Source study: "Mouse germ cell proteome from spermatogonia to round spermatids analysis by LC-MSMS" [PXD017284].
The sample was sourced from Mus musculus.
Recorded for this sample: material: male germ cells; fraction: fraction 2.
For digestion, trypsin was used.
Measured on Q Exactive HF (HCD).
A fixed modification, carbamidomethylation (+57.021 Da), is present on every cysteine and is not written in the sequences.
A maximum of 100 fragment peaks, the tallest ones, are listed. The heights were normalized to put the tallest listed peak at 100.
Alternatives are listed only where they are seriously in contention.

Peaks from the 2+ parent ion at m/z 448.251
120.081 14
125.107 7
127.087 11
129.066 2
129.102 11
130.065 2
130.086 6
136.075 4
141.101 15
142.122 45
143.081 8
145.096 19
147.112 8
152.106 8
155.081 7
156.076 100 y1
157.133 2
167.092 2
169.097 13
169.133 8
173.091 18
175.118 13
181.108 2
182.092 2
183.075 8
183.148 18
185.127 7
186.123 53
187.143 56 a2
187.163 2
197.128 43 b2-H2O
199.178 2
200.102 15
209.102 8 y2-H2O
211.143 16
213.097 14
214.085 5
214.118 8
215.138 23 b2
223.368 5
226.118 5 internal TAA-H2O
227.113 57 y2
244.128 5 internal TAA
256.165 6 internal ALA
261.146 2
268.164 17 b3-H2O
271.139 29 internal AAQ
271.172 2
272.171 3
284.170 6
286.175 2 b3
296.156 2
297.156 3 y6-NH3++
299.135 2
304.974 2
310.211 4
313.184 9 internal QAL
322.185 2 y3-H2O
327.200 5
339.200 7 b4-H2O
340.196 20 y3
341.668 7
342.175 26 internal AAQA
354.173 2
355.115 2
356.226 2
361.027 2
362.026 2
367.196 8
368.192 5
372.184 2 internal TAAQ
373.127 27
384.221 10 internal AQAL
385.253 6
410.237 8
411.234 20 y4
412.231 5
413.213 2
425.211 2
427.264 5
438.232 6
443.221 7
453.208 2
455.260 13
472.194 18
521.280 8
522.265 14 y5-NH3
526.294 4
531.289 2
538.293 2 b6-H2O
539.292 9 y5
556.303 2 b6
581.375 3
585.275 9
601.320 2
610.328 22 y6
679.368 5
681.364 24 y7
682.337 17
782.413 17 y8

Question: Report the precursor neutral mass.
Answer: 894.487 Da = 2 × (m/z − 1.00728).

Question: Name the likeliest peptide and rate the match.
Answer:
#1 ITAAQALAH (confidence 0.95)
#2 LTAAQALAH (confidence 0.05)
Leucine and isoleucine cannot be told apart here.

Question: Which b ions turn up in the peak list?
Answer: b2, b3 and b6.

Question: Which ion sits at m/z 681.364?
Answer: The annotation at m/z 681.364 is y7, which stands for the last 7 residues (AAQALAH), charge 1+.

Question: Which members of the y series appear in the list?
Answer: y1, y2, y3, y4, y5, y6, y7 and y8.